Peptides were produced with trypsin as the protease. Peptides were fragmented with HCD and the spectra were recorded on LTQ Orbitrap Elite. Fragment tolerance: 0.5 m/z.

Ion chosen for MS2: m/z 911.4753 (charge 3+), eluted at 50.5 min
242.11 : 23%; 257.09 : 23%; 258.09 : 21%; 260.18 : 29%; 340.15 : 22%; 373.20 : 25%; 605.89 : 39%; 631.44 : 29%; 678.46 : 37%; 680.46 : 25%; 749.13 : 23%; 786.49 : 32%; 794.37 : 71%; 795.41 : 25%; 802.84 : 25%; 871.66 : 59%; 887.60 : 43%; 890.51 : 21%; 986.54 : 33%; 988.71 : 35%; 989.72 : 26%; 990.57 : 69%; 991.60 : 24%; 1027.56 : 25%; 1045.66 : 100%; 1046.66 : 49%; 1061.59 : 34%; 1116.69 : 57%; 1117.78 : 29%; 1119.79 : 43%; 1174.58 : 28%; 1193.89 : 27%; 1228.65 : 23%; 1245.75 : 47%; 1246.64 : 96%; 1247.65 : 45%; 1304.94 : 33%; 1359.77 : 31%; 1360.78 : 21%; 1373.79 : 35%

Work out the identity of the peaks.
260.18 → y2 +LK
373.20 → y3 +L
786.49 → y7
887.60 → y8 +T
988.71 → y9 +T
1045.66 → y10 +G
1116.69 → y11 +A
1245.75 → y12 +E
1373.79 → y13 +Q
631.44 → b6
794.37 → b7 +Y
990.57 → b9 +PV
1061.59 → b10 +A
1246.64 → b12 +GQ
1359.77 → b13 +I
680.46 → b13++
1027.56 → y10-H2O
795.41 → b7 13C
989.72 → y9 13C
991.60 → b9 13C
1046.66 → y10 13C
1117.78 → y11 13C
1247.65 → b12 13C
1360.78 → b13 13C

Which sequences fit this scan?
APELGYYPVAGQIQEAGTTNAEVLLK
Probability correct: 0.99